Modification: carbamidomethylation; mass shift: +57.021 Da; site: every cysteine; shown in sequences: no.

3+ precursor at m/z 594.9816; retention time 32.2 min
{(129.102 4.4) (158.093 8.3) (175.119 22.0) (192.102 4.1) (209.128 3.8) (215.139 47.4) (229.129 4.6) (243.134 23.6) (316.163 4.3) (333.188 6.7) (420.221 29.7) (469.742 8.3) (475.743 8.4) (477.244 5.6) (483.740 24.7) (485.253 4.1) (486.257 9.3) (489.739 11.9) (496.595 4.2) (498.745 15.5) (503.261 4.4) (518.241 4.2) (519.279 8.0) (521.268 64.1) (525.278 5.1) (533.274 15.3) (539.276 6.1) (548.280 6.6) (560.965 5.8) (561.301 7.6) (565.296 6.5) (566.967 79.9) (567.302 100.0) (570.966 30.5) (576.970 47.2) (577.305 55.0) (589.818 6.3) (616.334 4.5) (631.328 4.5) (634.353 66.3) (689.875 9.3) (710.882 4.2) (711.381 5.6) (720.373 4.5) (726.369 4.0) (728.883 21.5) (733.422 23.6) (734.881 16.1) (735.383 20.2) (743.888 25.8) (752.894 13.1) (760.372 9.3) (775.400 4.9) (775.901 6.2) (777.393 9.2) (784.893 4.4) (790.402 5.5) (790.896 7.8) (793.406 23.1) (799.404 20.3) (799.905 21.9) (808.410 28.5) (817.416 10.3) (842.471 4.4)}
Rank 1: IETMREK(hex)VLTSSAR [highly likely]
Molecular formula: C73H131N21O28S; Theoretical neutral mass: 1781.9193 Da; Precursor mass error: +2.0 ppm; Matched intensity: 30%; Cleavages seen: 9 of 13; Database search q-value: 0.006; Protein match: Albumin (ALB, A0A140T897); Residues: 205-218; Stretches of unproven order: I1-E2, T3-R5, S12-A13
Explained peaks: y6 (634.353), y5 (521.268), a2 (215.139), y4 (420.221), b2 (243.134), y7 (733.422), y1 (175.119), b6 (760.372), y1-NH3 (158.093), y3 (333.188), y11-H2O^2+ (711.381), y2-NH3 (229.129), b5 (631.328), y5-H2O (503.261), b5^2+ (316.163), internal ETMR (518.241)

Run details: The sample was obtained from Bos taurus. Recorded for this sample: material: commercial serum albumin preparation; commercial source: Sigma-Aldrich; extract: reduced, carbamidomethylated, trypsin digest. Cleaved with trypsin. Instrument: Q Exactive, HCD.